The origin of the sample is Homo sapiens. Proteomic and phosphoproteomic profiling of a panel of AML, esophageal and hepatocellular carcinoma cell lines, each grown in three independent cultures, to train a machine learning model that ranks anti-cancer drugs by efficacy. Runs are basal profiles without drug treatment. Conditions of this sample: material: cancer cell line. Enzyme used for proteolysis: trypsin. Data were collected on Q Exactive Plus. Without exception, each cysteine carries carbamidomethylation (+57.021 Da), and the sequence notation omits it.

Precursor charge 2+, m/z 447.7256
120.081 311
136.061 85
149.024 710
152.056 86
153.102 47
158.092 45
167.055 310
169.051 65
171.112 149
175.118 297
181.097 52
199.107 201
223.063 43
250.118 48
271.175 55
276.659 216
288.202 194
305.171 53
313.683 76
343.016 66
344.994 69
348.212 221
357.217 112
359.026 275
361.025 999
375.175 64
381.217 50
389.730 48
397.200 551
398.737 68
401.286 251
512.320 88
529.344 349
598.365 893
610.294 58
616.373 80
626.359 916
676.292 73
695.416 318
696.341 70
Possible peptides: {"TPS(ph)QIIR": 0.99}
Mods: phosphorylation on S3 | Formula: C35H64N11O14P | Monoisotopic mass: 893.4372 Da | Cleavages seen: 6 of 6 | Protein match: OTU domain-containing protein 4 (OTUD4, Q01804) | Position in protein: 414-420 | Order not fixed by the main ion series: none
Peak labels: y1-NH3+ at 158.09; a2+ at 171.11; y1+ at 175.12; b2-H2O+ at 181.10; b2+ at 199.11; y2-NH3+ at 271.18; y2+ at 288.20; y6-H3PO4++ at 348.21; y6++ at 397.20; precursor-H3PO4++ at 398.74; y3+ at 401.29; y4-NH3+ at 512.32; y4+ at 529.34; y5-H3PO4+ at 598.37; y6-H3PO4+ at 695.42; y5+ at 696.34